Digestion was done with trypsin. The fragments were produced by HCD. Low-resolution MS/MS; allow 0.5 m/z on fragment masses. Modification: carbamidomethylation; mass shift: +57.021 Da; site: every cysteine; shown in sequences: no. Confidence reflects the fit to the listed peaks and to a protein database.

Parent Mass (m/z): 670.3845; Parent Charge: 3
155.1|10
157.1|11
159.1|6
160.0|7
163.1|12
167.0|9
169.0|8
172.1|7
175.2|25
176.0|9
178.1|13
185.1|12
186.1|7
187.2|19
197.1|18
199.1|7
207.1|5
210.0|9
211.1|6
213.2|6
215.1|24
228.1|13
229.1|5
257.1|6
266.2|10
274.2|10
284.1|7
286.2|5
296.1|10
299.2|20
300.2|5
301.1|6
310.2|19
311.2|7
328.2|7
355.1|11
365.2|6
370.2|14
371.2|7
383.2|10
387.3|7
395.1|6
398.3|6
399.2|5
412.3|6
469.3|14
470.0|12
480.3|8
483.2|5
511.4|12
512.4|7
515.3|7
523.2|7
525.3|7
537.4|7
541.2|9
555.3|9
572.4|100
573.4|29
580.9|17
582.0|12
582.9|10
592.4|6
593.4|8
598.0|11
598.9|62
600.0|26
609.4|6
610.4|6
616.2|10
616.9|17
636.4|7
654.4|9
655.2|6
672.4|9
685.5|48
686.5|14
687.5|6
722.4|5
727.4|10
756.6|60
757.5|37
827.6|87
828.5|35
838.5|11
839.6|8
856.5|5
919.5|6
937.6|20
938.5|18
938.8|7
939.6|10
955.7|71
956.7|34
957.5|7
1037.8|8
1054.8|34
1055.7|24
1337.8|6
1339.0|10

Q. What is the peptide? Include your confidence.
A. ITLAGSEPSVVQAALGQLVR (99%)

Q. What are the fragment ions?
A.
m/z 157.1: y(1)-H2O
m/z 175.2: y(1)
m/z 187.2: a(2)
m/z 197.1: b(2)-H2O
m/z 215.1: b(2)
m/z 274.2: y(2)
m/z 310.2: b(3)-H2O
m/z 328.2: b(3)
m/z 387.3: y(3)
m/z 525.3: b(6)-H2O
m/z 572.4: y(5)
m/z 573.4: y(5) iso1
m/z 672.4: b(7)
m/z 685.5: y(6)
m/z 686.5: y(6) iso1
m/z 756.6: y(7)
m/z 757.5: y(7) iso1
m/z 827.6: y(8)
m/z 828.5: y(8) iso1
m/z 838.5: b(9)-H2O
m/z 856.5: b(9)
m/z 937.6: b(10)-H2O or y(9)-H2O
m/z 955.7: y(9)
m/z 956.7: y(9) iso1
m/z 1054.8: y(10)
m/z 1055.7: y(10) iso1
m/z 1337.8: y(13)

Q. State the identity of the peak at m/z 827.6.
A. That's y(8) at m/z 827.6, in other words the last 8 residues (AALGQLVR), charge 1+.